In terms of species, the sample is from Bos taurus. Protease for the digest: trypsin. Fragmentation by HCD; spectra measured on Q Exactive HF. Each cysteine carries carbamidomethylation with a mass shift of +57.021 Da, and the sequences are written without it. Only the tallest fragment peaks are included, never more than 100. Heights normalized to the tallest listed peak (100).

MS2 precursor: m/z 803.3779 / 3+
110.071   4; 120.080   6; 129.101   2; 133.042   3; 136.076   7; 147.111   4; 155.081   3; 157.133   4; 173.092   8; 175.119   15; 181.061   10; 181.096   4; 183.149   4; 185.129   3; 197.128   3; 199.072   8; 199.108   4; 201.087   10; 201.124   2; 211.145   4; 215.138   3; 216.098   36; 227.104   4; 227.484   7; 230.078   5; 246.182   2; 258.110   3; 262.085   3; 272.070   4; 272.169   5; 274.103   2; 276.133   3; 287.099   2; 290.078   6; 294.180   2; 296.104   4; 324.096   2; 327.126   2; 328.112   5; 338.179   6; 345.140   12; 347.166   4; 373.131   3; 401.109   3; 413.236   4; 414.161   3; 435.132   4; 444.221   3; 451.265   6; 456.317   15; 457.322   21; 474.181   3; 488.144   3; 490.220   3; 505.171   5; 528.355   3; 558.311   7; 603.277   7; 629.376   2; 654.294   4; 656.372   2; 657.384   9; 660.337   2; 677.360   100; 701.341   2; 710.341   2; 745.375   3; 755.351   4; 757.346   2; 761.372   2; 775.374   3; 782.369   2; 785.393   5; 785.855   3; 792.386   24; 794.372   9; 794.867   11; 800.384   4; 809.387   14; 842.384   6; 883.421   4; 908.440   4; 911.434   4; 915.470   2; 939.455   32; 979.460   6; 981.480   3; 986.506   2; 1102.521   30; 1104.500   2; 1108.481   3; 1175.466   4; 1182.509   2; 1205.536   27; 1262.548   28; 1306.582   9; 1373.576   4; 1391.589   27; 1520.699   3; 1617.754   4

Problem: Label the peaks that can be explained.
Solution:
immonium H 110.071
immonium F 120.080
immonium C(cam) 133.042
immonium Y 136.076
a2 173.092
y1 175.119
b2 201.087
b3 258.110
int(GDT) 274.103
b4 373.131
int(PTLT) 413.236
b5 474.181
y8 2+ 490.220
y10 2+ 603.277
y12-H2O 2+ 701.341
y12 2+ 710.341
y6 755.351
y14-H2O 2+ 800.384
y14 2+ 809.387
y7 842.384
y16 2+ 911.434
y8 979.460
b11 1102.521
y9 1108.481
y10 1205.536
y11 1306.582
y13 1520.699
y14 1617.754

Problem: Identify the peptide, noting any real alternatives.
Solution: AEGDTLGFPTLTPEHSGTYVCR [99%]
Apparently also in the isolation window: SQECYFDPELYR/2 at m/z 803.84, with b2 216.098, y2 338.179, b3 345.140, y3 451.265, b4 505.171, y5 677.360, y6 792.386, y7 939.455, y9 1262.548, y10 1391.589